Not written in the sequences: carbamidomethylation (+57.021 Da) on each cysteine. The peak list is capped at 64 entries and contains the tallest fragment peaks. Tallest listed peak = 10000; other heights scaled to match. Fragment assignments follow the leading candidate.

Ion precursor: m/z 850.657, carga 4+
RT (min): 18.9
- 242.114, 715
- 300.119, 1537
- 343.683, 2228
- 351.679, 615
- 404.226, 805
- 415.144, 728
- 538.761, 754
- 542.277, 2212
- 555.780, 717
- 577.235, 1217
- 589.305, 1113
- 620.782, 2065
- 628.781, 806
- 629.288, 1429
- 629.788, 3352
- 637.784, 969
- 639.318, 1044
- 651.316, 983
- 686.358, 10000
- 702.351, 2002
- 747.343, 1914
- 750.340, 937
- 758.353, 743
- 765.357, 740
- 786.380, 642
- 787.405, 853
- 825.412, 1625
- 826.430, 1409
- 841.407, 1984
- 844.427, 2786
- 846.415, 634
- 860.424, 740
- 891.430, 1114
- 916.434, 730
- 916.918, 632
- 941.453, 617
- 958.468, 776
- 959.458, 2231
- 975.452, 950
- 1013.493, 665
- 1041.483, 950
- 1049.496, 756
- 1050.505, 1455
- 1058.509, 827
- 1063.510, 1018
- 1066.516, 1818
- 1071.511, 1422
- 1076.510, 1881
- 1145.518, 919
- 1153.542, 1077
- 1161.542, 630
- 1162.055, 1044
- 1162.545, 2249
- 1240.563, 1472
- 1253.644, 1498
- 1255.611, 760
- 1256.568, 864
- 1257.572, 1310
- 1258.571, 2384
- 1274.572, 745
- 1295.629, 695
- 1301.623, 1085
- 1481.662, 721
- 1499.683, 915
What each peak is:
y(4) 404.226
y(6) 589.305
y(7) 686.358
y(7)++ 343.683
y(8) 787.405
y(9) 844.427
y(10) 958.468
y(13) 1257.572
y(13)++ 629.288
y(25)++ 1162.055
y(13)-NH3 1240.563
y(13)-NH3++ 620.782
y(16)-NH3 1481.662
y(25)-NH3++ 1153.542
b(6)-NH3 577.235
b(8)-NH3 747.343
b(14)-NH3 1301.623
b(14)-NH3++ 651.316
b(23)-NH3++ 1063.510
int(QP(ox)) 242.114
int(GEP(ox)) 300.119
Sequences that fit: {"GHNGLDGLKGQP(ox)GAP(ox)GVKGEP(ox)GAP(ox)GENGTPGQTGAR": 0.30, "another sequence or form": 0.70}

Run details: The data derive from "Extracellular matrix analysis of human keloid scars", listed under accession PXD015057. The sample originates from Homo sapiens. Experimental condition: material: dermis (de-epithelialized skin); extract: 4 M guanidine hydrochloride (integral ECM fraction). Digestion: trypsin. Spectra were acquired on Q Exactive.